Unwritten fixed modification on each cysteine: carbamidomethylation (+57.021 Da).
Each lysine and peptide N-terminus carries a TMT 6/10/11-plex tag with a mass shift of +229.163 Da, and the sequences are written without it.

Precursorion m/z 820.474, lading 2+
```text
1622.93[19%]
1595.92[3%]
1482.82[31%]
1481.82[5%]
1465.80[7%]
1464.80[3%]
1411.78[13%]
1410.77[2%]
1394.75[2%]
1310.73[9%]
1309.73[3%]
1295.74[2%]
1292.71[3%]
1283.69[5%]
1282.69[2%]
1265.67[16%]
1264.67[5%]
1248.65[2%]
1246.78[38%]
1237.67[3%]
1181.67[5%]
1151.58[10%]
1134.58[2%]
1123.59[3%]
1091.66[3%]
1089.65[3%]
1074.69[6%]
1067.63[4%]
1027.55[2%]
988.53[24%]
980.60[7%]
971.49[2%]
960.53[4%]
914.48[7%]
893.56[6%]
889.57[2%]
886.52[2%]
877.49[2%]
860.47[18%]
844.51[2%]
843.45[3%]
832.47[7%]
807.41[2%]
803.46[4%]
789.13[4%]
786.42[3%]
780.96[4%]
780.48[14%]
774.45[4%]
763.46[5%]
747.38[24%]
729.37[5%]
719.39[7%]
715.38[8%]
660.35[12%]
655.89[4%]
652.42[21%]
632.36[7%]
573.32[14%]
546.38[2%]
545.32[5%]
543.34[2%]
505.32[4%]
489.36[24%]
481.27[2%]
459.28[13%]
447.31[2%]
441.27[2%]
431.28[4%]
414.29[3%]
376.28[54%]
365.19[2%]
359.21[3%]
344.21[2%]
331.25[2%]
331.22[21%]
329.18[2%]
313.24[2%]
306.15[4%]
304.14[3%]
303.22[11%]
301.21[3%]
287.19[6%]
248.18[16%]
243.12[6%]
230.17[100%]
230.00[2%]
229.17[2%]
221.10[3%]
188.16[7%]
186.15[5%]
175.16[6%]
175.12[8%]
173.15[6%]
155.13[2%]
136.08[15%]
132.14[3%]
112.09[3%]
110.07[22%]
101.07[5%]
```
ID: TQNSSIQYLK - 0.99
Modified residues: only the fixed ones | Chemical formula: C67[13C]8H124N16[15N]2O22 | Monoisotopic mass: 1638.9347 Da | Cleavages seen: 9 of 9 | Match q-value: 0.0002 | From protein: DegV domain-containing protein SAV1425 (SAV1425, P67370) | Protein positions: 203-212 | Species: Staphylococcus aureus | Order not shown by the fragments: none
Explained peaks: 230.17 (intact tag); 376.28 (y1+); 747.38 (b5+); 988.53 (b7+); 489.36 (y2+); 652.42 (y3+); 331.22 (b1+); 860.47 (b6+); 136.08 (imm. Y); 780.48 (y4+); 573.32 (b3+); 459.28 (b2+); 660.35 (b4+); 303.22 (a1+); 1151.58 (b8+); 832.47 (a6+); 719.39 (a5+); 980.60 (y6+); 632.36 (a4+); 893.56 (y5+); 1181.67 (y8+); 545.32 (a3+); 763.46 (y4-NH3+); 101.07 (imm. Q); 1264.67 (b9+); 729.37 (b5-H2O+); 431.28 (a2+); 1067.63 (y7+); 960.53 (a7+); 1309.73 (y9+); 1123.59 (a8+); 1292.71 (y9-NH3+); 329.18 (SIQ internal); 441.27 (b2-H2O+); 971.49 (b7-NH3+)

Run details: This sample is of Staphylococcus aureus origin. Conditions of this sample: tmt mix: ticagrelor doses and temperatures (2D thermal proteome profiling). Digestion was done with trypsin. Instrument for these spectra: Q Exactive.